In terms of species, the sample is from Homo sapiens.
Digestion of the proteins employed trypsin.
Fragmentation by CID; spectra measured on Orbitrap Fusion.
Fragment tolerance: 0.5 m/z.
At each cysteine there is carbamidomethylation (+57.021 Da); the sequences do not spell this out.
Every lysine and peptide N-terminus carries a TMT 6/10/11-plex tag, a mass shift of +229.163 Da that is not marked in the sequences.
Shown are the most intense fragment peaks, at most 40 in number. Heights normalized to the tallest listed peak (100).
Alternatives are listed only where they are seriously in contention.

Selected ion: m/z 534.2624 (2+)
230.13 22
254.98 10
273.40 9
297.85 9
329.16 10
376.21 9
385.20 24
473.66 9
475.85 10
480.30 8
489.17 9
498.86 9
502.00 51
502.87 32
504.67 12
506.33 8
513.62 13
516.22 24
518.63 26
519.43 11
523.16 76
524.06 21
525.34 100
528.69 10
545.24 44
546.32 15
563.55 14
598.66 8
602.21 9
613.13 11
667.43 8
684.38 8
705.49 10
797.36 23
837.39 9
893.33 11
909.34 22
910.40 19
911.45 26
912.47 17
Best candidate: VTDCMGR, probability 0.85 or something unlisted, probability 0.15
Formula: C39[13C]4H75N12[15N]O14S2
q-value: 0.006
Protein match: Phospholipid scramblase 4 (PLSCR4, Q9NRQ2)
Protein's organism: Homo sapiens
Precursor neutral mass: 1066.510 Da
Peak identities:
mz,ion
523.16,y4
329.16,b1
545.24,b3
893.33,b6
525.34,prec-18^2
524.06,y4 isotope
546.32,b3 isotope